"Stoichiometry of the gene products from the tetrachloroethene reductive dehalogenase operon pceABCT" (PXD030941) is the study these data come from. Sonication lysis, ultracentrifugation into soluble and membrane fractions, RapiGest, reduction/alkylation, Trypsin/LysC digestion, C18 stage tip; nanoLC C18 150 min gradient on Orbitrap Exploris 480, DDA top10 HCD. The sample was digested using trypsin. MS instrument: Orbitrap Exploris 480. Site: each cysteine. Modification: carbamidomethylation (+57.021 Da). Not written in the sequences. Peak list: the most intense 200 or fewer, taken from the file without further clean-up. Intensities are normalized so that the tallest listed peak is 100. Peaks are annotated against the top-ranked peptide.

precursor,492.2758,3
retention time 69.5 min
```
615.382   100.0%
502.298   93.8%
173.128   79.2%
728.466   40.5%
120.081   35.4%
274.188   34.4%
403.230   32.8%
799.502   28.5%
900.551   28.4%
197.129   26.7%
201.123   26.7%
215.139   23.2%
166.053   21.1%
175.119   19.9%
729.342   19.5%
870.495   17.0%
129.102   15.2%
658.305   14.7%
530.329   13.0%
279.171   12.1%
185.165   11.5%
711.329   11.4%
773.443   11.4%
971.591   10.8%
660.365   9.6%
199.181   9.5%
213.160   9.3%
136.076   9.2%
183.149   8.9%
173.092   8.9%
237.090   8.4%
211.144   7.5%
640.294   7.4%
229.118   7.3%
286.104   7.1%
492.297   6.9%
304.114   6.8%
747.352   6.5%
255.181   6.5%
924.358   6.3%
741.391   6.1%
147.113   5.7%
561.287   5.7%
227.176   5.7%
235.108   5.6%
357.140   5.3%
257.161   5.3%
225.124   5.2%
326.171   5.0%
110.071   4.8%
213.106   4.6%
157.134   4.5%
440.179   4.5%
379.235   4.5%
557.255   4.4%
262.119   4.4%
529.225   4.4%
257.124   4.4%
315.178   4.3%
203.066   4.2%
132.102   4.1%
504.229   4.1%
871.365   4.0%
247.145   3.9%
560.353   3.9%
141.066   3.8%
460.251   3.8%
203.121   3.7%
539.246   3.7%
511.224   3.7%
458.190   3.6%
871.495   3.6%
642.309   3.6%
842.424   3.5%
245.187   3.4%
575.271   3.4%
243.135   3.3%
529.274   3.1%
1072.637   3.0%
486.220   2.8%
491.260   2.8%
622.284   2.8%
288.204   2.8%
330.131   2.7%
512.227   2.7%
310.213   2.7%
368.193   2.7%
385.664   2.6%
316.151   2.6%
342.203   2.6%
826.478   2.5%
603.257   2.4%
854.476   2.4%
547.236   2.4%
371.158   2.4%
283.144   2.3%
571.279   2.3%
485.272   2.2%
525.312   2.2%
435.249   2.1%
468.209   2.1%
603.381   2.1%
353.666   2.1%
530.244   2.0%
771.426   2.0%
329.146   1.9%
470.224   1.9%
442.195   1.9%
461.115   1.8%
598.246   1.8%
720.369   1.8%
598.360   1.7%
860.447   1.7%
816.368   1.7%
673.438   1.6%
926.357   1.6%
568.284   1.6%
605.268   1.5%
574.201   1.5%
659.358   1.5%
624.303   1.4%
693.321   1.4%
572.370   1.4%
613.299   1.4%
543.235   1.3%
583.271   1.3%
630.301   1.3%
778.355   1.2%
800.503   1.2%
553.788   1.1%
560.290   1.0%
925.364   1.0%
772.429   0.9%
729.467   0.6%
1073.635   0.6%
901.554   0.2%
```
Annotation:
  175.119 y1
  274.188 y2
  403.230 y3
  502.298 y4
  615.382 y5
  728.466 y6
  799.502 y7
  900.551 y8
  971.591 y9
  1072.637 y10
  201.123 b2
  504.229 b5
  575.271 b6
  747.352 b8
  257.161 y2-NH3
  485.272 y4-NH3
  598.360 y5-NH3
  486.220 b5-H2O
  557.255 b6-H2O
  658.305 b7-H2O
  729.342 b8-H2O
  842.424 b9-H2O
  173.128 a2
  173.092 TA internal
  185.165 LV-CO internal
  199.181 LL-CO internal
  203.066 SD internal
  213.160 LV internal
  227.176 LL internal
  229.118 VE internal
  286.104 SDT-H2O internal
  304.114 SDT internal
  316.151 LSD internal
  342.203 LVE internal
  729.467 y6 iso1
  800.503 y7 iso1
  901.554 y8 iso1
  1073.635 y10 iso1
ID: SLSDTATALLVEVR
Estimated confidence: 99%
Competing matches: -
Modified residues: none; Molecular formula: C63H111N17O23; Precursor mass error: +1.1 ppm; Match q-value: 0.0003; Measured neutral mass: 1473.806 Da; Order not fixed by the main ion series: S1-L2, S3-D4